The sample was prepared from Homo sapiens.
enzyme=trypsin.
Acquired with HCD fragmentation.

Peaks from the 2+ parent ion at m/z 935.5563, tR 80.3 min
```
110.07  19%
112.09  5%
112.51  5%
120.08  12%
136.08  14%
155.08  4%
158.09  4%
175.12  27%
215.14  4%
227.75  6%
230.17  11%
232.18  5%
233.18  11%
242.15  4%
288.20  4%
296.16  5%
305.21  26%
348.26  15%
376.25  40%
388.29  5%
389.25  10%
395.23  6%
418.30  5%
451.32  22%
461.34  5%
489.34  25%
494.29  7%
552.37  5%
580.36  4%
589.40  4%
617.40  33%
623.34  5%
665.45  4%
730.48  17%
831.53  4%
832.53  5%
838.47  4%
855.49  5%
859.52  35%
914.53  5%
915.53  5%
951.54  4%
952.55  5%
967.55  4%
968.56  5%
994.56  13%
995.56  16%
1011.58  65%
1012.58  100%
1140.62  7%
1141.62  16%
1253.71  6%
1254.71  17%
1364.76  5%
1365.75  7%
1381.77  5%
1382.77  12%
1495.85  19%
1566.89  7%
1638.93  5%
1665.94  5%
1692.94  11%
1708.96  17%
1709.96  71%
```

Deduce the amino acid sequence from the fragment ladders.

The precursor's neutral mass is 1869.098 Da, given m/z 935.5563 and charge 2+.

We read the y series from the C-terminus, starting from water plus a proton (19.018):
y1 175.12: +156.10 = R
y2 288.20: +113.08 = L/I
y3 389.25: +101.05 = T
y 914.53: +525.28 = a gap that this step does not resolve
y 1011.58: +97.05 = P
y 1140.62: +129.04 = E
y 1253.71: +113.09 = L/I
y 1381.77: +128.06 = Q
Going from the last y ion to the whole peptide (MH+): 488.34 = possibly A + L/I, after taking off the terminal +304.21 (order not shown)

b series, N-terminal residue first, counted from a proton (1.007):
b1 376.25: +375.24 = A with the terminal +304.21
b2 489.34: +113.09 = L/I
b3 617.40: +128.06 = Q
b4 730.48: +113.08 = L/I
b5 859.52: +129.04 = E

Reading, N- to C-terminus: (tmtpro)-ALQLEP(525.28 Da)TLR (unresolved stretches are given as masses). L = Leu or Ile.

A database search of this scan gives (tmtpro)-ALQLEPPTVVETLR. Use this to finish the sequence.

525.28 = PTVVE (calculated 525.280)
Its calculated mass is 1869.090 Da, and the precursor gives 1869.098.

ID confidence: almost certain, 99%
Fragment ions:
112.09 Imm-R-NH3
158.09 y1-NH3
175.12 y1
288.20 y2
296.16 internal-PPT
305.21 intact tag
348.26 a1
376.25 b1
389.25 y3
395.23 internal-PPTV
461.34 a2
489.34 b2
589.40 a3
617.40 b3
623.34 internal-PPTVVE
730.48 b4
831.53 a5
859.52 b5
914.53 y8
915.53 y8+i
994.56 y9-NH3
995.56 y9-NH3+i
1011.58 y9
1140.62 y10
1253.71 y11
1364.76 y12-NH3
1381.77 y12